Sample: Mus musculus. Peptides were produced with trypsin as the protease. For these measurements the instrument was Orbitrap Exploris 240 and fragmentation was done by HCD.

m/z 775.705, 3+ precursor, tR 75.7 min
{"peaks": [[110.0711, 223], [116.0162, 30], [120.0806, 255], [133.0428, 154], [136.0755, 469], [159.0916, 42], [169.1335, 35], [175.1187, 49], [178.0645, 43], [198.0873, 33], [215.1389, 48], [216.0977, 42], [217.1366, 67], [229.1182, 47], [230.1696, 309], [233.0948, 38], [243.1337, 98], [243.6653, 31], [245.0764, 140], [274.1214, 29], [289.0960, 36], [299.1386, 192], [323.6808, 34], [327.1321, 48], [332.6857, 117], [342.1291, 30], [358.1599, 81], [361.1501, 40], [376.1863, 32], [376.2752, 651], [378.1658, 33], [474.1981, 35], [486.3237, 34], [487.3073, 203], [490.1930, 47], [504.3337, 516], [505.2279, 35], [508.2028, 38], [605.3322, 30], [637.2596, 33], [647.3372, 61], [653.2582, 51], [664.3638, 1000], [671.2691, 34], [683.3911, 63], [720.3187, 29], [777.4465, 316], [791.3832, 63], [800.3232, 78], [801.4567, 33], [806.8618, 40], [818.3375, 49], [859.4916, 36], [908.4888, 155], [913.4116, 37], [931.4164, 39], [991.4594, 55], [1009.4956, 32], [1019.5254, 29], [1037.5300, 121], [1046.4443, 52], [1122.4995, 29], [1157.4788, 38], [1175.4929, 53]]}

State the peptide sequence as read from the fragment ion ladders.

The precursor at m/z 775.705 with charge 3+ has a neutral mass of 2324.093 Da.

y ladder from the C-terminus, baseline water + proton = 19.018:
y1 376.2752: +357.2574 = K(+229.16)
y2 504.3337: +128.0585 = Q
y3 664.3638: +160.0301 = C(+57.02)
y4 777.4465: +113.0827 = L/I
y5 908.4888: +131.0423 = M
y6 1037.5300: +129.0412 = E
Spacing between the final y ion and MH+: 1287.57 = a gap (residues unknown)

Here is the b series, read from the N-terminus and starting from a proton (1.007):
b2 327.1321: +326.1248 = possibly Y + Y
b(n) 671.2691: +344.1370 = a gap (residues unknown)
b(n) 818.3375: +147.0684 = F
b(n) 931.4164: +113.0789 = L/I
b(n) 1046.4443: +115.0279 = D
b(n) 1175.4929: +129.0486 = E

Between the cleavages of b 1175.4929 and y 1037.5300, by the precursor mass: 113.08 = L/I

Sequence with mass gaps: <gap 326.1248><gap 344.1370>FLDELEMLC[Carbamidomethyl]QK[TMT6plex]. Any L could be I.

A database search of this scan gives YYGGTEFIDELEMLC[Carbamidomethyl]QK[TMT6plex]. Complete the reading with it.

326.1248: YY, 326.127 by calculation
344.1370: GGTE, 344.133 by calculation
Calculated mass 2324.091 Da; observed 2324.093 Da.

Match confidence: 99%
Matched peaks: y1 = 376.2752, y2 = 504.3337, y3 = 664.3638, y3^2+ = 332.6857, y4 = 777.4465, y5 = 908.4888, y6 = 1037.5300, b2 = 327.1321, b6 = 671.2691, b7 = 818.3375, b8 = 931.4164, b9 = 1046.4443, b10 = 1175.4929, y2-H2O = 486.3237, y2-NH3 = 487.3073, y3-NH3 = 647.3372, y6-H2O = 1019.5254, b6-H2O = 653.2582, b7-H2O = 800.3232, b8-H2O = 913.4116, b10-H2O = 1157.4788, a2 = 299.1386, int GGT-H2O = 198.0873, int EL-CO = 215.1389, int GGT = 216.0977, int ID = 229.1182, int EL = 243.1337, int DE = 245.0764, int LC[Carbamidomethyl] = 274.1214, int C[Carbamidomethyl]Q = 289.0960, int IDE = 358.1599, int FID = 376.1863, int TEF = 378.1658, int EFID = 505.2279, imm F = 120.0806, imm C(cam) = 133.0428, imm Y = 136.0755, cleaved tag = 230.1696